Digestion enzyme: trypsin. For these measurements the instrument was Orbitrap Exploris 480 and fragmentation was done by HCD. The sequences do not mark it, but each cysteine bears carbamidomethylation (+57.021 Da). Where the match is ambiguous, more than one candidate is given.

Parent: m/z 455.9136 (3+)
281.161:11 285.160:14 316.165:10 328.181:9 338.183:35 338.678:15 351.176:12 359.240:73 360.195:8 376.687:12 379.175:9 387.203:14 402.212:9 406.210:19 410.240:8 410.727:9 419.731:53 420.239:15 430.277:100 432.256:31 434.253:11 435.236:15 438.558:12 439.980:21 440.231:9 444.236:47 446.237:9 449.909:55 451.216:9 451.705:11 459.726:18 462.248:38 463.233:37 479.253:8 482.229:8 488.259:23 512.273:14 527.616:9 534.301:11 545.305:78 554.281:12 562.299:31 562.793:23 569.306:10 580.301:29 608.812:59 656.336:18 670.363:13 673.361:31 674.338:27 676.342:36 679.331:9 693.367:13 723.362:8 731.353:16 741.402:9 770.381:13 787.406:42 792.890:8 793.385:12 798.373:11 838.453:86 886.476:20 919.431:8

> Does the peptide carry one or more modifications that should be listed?
Modifications to report: none.

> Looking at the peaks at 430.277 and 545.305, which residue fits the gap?
Difference 115.028, in line with aspartate (D) (residue mass 115.027).

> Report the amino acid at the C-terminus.
That is arginine (R).

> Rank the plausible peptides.
QLTHVNQDALAR 99%

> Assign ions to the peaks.
359.240  y3
430.277  y4
545.305  y5
673.361  y6
787.406  y7
886.476  y8
512.273  y9^2
562.793  y10^2
693.367  b6
656.336  y6-NH3
328.181  y6-H2O^2
770.381  y7-NH3
554.281  y10-NH3^2
462.248  b4-H2O
463.233  b4-NH3
562.299  b5-NH3
281.161  b5-H2O^2
676.342  b6-NH3
338.183  b6-H2O^2
338.678  b6-NH3^2
402.212  b7-H2O^2
919.431  b8-NH3
459.726  b8-H2O^2
449.909  prec-H2O^3
351.176  internal HVN
Probable second peptide in the scan: M[Oxidation]VINMGPSHPATHGTVR, charge 4, m/z 455.98; its peaks: b3 360.195, y4 432.256, y6 670.363, y7 741.402, y8 838.453